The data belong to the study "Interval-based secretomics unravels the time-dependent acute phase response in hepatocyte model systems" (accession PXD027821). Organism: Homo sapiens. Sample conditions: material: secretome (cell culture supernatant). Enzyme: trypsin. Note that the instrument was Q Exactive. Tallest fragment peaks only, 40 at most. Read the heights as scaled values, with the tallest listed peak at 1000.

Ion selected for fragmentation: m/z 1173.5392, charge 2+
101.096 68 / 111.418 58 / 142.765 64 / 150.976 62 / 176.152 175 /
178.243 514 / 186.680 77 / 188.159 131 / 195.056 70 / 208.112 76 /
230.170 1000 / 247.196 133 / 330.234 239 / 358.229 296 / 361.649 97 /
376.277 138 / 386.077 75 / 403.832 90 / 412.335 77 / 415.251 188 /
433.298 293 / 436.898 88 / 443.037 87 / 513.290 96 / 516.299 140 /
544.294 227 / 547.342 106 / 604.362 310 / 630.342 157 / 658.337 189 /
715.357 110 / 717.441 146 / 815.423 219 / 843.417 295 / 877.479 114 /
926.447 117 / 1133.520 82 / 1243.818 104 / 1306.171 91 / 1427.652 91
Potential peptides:
* [TMT6plex]-QGENGQMM[Oxidation]SC[Carbamidomethyl]TC[Carbamidomethyl]LGNGK[TMT6plex] (55%)
* [TMT6plex]-QGENGQM[Oxidation]MSC[Carbamidomethyl]TC[Carbamidomethyl]LGNGK[TMT6plex] (45%)
Same sequence; the site is what is uncertain.
Protein: Fibronectin (FN1, P02751); Taxon: Homo sapiens
Assignments for the first candidate: 230.170 -> tag ion | 330.234 -> a1 | 358.229 -> b1 | 376.277 -> y1 | 415.251 -> b2 | 433.298 -> y2 | 516.299 -> a3 | 544.294 -> b3 | 547.342 -> y3 | 604.362 -> y4 | 630.342 -> a4 | 658.337 -> b4 | 715.357 -> b5 | 717.441 -> y5 | 815.423 -> a6 | 843.417 -> b6 | 877.479 -> y6